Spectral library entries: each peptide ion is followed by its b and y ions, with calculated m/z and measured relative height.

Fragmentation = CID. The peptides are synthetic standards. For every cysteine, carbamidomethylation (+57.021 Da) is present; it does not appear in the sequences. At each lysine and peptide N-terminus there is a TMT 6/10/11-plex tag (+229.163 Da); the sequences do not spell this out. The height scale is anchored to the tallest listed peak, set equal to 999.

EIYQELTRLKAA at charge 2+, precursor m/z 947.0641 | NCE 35
<pre>
(359.2128 210) [b1],
(444.7950 10) [y6²⁺],
(472.2969 170) [b2],
(501.3371 20) [y7²⁺],
(518.3500 100) [y3],
(565.8584 20) [y8²⁺],
(629.8876 20) [y9²⁺],
(631.4340 160) [y4],
(635.3602 140) [b3],
(688.3928 30) [b9²⁺],
(711.4193 40) [y10²⁺],
(763.4188 180) [b4],
(767.9614 480) [y11²⁺],
(787.5352 110) [y5],
(867.0217 999) [b10²⁺],
(888.5828 270) [y6],
(892.4614 250) [b5],
(902.5403 639) [b11²⁺],
(1001.6669 220) [y7],
(1005.5454 90) [b6],
(1106.5931 60) [b7],
(1130.7095 140) [y8],
(1258.7681 150) [y9],
(1262.6942 100) [b8],
(1375.7783 80) [b9],
(1421.8314 220) [y10],
(1534.9154 130) [y11]
</pre>

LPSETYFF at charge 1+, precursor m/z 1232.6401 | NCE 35
<pre>
(343.2543 30) [b1],
(527.3391 40) [b3],
(656.3817 210) [b4],
(757.4293 290) [b5],
(890.3931 420) [y7],
(920.4927 559) [b6],
(1067.5610 999) [b7]
</pre>

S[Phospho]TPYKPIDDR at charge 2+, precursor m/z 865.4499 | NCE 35
<pre>
(290.1459 999) [y2],
(397.1686 210) [b1],
(405.1729 120) [y3],
(498.2162 110) [b2],
(518.2569 30) [y4],
(558.2988 20) [b5²⁺],
(568.3191 40) [y7²⁺],
(595.2690 90) [b3],
(615.3097 919) [y5],
(616.8455 490) [y8²⁺],
(663.3672 80) [b7²⁺],
(667.3693 180) [y9²⁺],
(720.8806 120) [b8²⁺],
(758.3323 270) [b4],
(778.3941 190) [b9²⁺],
(972.5676 110) [y6],
(1115.5902 470) [b5],
(1135.6309 60) [y7],
(1212.6429 50) [b6],
(1232.6836 589) [y8],
(1325.7271 120) [b7],
(1333.7313 260) [y9],
(1440.7540 809) [b8],
(1555.7810 579) [b9]
</pre>

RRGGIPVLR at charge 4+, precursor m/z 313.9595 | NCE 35
<pre>
(175.1190 60) [y1],
(219.4766 160) [b4³⁺],
(242.6657 180) [y4²⁺],
(257.1713 190) [b5³⁺],
(271.6898 50) [b2²⁺],
(288.2030 450) [y2],
(289.8556 999) [y8³⁺],
(299.2078 30) [y5²⁺],
(322.5450 30) [b7³⁺],
(328.7113 140) [b4²⁺],
(356.2292 220) [y7²⁺],
(385.2534 330) [b5²⁺],
(387.2714 140) [y3],
(434.2798 20) [y8²⁺],
(483.3139 60) [b7²⁺],
(484.3242 120) [y4]
</pre>

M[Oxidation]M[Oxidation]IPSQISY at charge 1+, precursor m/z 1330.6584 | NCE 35
<pre>
(377.2056 23) [b1],
(510.2558 12) [y4],
(524.2410 139) [b2],
(637.3251 755) [b3],
(694.3406 221) [y6],
(734.3778 23) [b4],
(807.4247 58) [y7],
(821.4099 209) [b5],
(949.4684 453) [b6],
(954.4601 128) [y8],
(1062.5525 999) [b7],
(1149.5846 523) [b8]
</pre>

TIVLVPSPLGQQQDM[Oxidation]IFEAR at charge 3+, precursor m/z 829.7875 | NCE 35
<pre>
(246.1561 20) [y2],
(375.1987 90) [y3],
(444.3019 40) [b2],
(513.2397 20) [y8²⁺],
(522.2671 150) [y4],
(543.3704 50) [b3],
(577.2690 10) [y9²⁺],
(635.3511 60) [y5],
(656.4544 180) [b4],
(669.8090 90) [y11²⁺],
(755.5228 999) [b5],
(774.8774 320) [y13²⁺],
(782.3865 70) [y6],
(818.3934 120) [y14²⁺],
(852.5756 10) [b6],
(866.9198 380) [y15²⁺],
(897.4135 100) [y7],
(916.4540 50) [y16²⁺],
(939.6076 230) [b7],
(972.9960 30) [y17²⁺],
(1022.5302 20) [y18²⁺],
(1025.4720 130) [y8],
(1149.7445 100) [b9],
(1153.5306 60) [y9],
(1206.7659 40) [b10],
(1281.5892 30) [y10],
(1334.8245 40) [b11],
(1338.6107 40) [y11],
(1548.7476 10) [y13],
(1732.8323 10) [y15]
</pre>

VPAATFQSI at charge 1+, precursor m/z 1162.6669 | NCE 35
<pre>
(329.2386 40) [b1],
(426.2914 10) [b2],
(494.2609 10) [y4],
(497.3285 80) [b3],
(568.3656 130) [b4],
(595.3086 10) [y5],
(666.3457 20) [y6],
(669.4133 210) [b5],
(816.4817 330) [b6],
(834.4356 999) [y8],
(944.5403 539) [b7],
(1031.5723 340) [b8]
</pre>